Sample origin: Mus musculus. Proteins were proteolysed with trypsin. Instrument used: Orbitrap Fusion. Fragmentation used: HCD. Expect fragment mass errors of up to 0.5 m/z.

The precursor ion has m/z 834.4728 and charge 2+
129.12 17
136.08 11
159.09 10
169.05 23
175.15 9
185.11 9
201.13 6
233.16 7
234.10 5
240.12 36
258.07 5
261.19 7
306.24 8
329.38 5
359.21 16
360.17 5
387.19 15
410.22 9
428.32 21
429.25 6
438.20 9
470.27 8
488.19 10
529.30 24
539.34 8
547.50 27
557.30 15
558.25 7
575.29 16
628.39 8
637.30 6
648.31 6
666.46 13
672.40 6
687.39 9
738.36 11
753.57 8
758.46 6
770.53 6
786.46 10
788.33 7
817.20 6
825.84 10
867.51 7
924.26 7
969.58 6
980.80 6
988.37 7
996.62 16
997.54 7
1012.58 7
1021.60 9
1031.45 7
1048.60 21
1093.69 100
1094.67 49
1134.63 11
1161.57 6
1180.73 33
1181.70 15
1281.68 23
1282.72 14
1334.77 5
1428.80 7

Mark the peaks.
y4 at 428.32, y5 +T at 529.30, y6 +V at 628.39, y8 +GT at 786.46, y10 +PI at 996.62, y11 +P at 1093.69, y11++ at 547.50, y12 +S at 1180.73, y13 +T at 1281.68, y14 +F at 1428.80, b2 +PA at 169.05, b3 +A at 240.12, b4 +F at 387.19, b5 +T at 488.19, b6 +S at 575.29, b7 +P at 672.40, y1-H2O at 129.12, y4-H2O at 410.22, b5-H2O at 470.27, b6-H2O at 557.30, a4 at 359.21, a11 at 1012.58, y4 13C at 429.25, y10 13C at 997.54, y11 13C at 1094.67, y12 13C at 1181.70, y13 13C at 1282.72

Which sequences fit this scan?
{"PAAFTSPPIGTVTPALK": "99%"}

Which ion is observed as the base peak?
The peak at m/z 1093.69 is the ion y11, which here means the last 11 residues (PPIGTVTPALK), charge 1+.